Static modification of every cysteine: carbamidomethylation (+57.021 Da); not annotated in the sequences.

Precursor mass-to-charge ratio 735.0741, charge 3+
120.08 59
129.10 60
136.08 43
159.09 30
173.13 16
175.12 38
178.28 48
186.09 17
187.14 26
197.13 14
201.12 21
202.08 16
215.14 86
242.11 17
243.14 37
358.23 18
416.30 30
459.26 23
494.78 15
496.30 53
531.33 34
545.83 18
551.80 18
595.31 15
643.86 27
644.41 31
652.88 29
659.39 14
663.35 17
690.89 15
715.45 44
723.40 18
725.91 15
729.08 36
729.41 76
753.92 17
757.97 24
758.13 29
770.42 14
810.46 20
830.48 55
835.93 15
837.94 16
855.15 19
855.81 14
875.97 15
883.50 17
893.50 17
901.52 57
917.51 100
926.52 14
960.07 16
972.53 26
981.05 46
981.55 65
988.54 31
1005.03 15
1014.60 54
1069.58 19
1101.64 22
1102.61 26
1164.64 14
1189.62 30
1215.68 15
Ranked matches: {"EIFLRELISNASDALDKIR": 0.99}
Modified residues: none | Molecular formula: C97H163N27O31 | Intensity explained: 64% | Backbone bonds with an ion: 13 of 18 | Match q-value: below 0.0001 | Observed mass: 2202.200 Da | Order taken from the database: E1-I2, F3-R5, E6-L7, K17-I18
Peak identities:
* 120.08 = imm. F
* 173.13 = IS-CO internal
* 175.12 = y1
* 186.09 = NA internal
* 201.12 = IS internal
* 202.08 = SN internal
* 215.14 = a2
* 243.14 = b2
* 358.23 = y6++
* 416.30 = y3
* 459.26 = y8++
* 494.78 = y9++
* 531.33 = y4
* 551.80 = y10++
* 595.31 = y11++
* 643.86 = b11++
* 644.41 = y5
* 659.39 = b5
* 715.45 = y6
* 729.08 = precursor-H2O+++
* 729.41 = precursor-NH3+++
* 770.42 = b6-H2O
* 830.48 = y7
* 883.50 = b7-H2O
* 901.52 = b7
* 917.51 = y8
* 972.53 = y17-NH3++
* 981.05 = y17++
* 981.55 = y17++ isotope
* 988.54 = y9
* 1014.60 = b8
* 1101.64 = b9
* 1189.62 = y11
* 1215.68 = b10

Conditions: Species of origin: Mus musculus. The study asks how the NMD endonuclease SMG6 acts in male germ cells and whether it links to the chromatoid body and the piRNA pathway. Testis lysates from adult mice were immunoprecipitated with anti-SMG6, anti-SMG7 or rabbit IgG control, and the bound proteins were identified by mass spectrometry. Conditions of this sample: material: chromatoid body from testis; genotype: control (Smg6 floxed, Ngn3-Cre negative); extract: DDX4 immunoprecipitation (chromatoid body isolation). The enzyme used for digestion was trypsin. Acquired on LTQ Orbitrap Elite with HCD.